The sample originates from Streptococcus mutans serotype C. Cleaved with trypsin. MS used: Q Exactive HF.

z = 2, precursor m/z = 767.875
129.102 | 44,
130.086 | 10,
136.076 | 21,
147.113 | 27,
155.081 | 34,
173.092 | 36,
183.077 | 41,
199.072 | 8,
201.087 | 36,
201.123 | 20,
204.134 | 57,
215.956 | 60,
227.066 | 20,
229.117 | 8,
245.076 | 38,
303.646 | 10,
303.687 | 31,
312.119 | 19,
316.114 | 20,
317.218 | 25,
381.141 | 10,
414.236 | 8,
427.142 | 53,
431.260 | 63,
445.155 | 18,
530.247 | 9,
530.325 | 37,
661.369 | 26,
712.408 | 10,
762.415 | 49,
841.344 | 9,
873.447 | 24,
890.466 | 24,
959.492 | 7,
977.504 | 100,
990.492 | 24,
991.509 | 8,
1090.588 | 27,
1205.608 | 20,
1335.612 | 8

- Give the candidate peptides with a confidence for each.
  1) EAEDLSQTMVNLGK - 99%

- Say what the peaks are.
  y1-H2O at 129.102 | y1-NH3 at 130.086 | y1 at 147.113 | a2 at 173.092 | b2-H2O at 183.077 | b2 at 201.087 | int(LS) at 201.123 | y2 at 204.134 | int(ED-H2O) at 227.066 | int(DL) at 229.117 | int(ED) at 245.076 | b3-H2O at 312.119 | int(AED) at 316.114 | y3 at 317.218 | y4-NH3 at 414.236 | b4-H2O at 427.142 | y4 at 431.260 | b4 at 445.155 | y5 at 530.325 | y6 at 661.369 | y7 at 762.415 | y8-NH3 at 873.447 | y8 at 890.466 | y9-H2O at 959.492 | y9 at 977.504 | y10 at 1090.588 | y11 at 1205.608

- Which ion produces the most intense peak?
  The ion observed at m/z 977.504 is y9. It represents the last 9 residues (SQTMVNLGK), charge 1+.

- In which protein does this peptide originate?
  Pyrimidine-nucleoside phosphorylase (IGS65_002650, A0AAX1K3S3), residues 213 to 226.